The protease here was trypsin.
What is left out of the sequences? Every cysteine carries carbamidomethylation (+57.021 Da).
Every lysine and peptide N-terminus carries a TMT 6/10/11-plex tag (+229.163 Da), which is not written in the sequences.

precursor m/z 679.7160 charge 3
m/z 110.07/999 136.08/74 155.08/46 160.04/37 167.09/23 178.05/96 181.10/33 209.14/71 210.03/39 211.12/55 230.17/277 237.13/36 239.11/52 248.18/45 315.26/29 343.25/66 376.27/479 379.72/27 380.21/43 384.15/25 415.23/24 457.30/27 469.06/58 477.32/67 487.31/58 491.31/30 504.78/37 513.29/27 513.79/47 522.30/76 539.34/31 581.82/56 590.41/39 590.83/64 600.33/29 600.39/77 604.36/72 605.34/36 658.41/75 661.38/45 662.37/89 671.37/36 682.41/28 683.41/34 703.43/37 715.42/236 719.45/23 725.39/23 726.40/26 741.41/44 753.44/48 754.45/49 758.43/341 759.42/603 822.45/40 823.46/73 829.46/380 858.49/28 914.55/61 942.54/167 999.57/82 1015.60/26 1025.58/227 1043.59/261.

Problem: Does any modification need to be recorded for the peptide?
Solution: No, there is none to report.

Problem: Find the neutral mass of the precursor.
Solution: Neutral mass = 3 × (m/z − 1.00728) = 2036.126 Da.

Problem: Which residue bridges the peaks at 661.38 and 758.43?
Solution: The distance between the peaks is 97.05, which fits the residue mass of proline (P), 97.05.

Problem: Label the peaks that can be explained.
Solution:
H immonium 110.07
y1 376.27
b6 829.46
y6 758.43
cleaved tag 230.17
b8 1043.59
b5 715.42
b8-H2O 1025.58
b7 942.54
b4 600.39
y4 604.36
internal HV-CO 209.14
b1 343.25
b9^2 590.83
a7 914.55
b3 487.31
b9-H2O^2 581.82
internal TH-CO 211.12
internal TH 239.11
internal PG 155.08
y5 661.38
y6-NH3 741.41
internal HV 237.13
a1 315.26
y6^2 379.72
a8 1015.60

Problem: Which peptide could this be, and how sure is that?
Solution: IGSLDNITHVPGGGNK
Confidence in the match: good, 90%
Alternatives: none

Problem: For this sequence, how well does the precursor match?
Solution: -7.8 ppm, based on a calculated m/z of 679.7213.

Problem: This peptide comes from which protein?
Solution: Microtubule-associated protein tau (MAPT, P10636), residues 671 to 686.